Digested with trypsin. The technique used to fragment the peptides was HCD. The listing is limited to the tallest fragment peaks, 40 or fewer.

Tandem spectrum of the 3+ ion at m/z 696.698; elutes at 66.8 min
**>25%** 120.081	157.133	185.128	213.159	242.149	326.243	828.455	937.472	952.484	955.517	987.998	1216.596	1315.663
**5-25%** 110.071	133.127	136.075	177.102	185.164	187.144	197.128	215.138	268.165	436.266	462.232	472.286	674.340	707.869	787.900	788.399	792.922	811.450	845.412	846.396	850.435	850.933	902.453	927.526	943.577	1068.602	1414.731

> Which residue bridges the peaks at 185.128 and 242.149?
A residue mass of 57.021, that of glycine (G), matches the observed gap of 57.021.

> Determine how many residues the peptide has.
Number of residues: 19.

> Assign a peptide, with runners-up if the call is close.
LAGFDGIVVC[Carbamidomethyl]EVPNNKLDK
Confidence: 0.99

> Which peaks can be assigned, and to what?
828.455: y7 | 927.526: y8 | 1216.596: y10 | 1315.663: y11 | 1414.731: y12 | 707.869: y12++ | 792.922: y14++ | 850.435: y15++ | 952.484: y17++ | 987.998: y18++ | 185.128: b2 | 242.149: b3 | 157.133: a2 | 185.164: int(IV-CO) | 197.128: int(VP) | 213.159: int(IV) | 120.081: F immonium | 850.933: y15++ isotope

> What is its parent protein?
Probable phospholipid-transporting ATPase IM (ATP8B4, Q8TF62), residues 192 to 210.

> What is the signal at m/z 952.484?
m/z 952.484 = y17++; the last 17 residues (GFDGIVVCEVPNNKLDK), charge 2+.

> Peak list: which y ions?
y7, y8, y10, y11, y12, y14, y15, y17 and y18.

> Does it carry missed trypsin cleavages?
Yes, 1: after K16.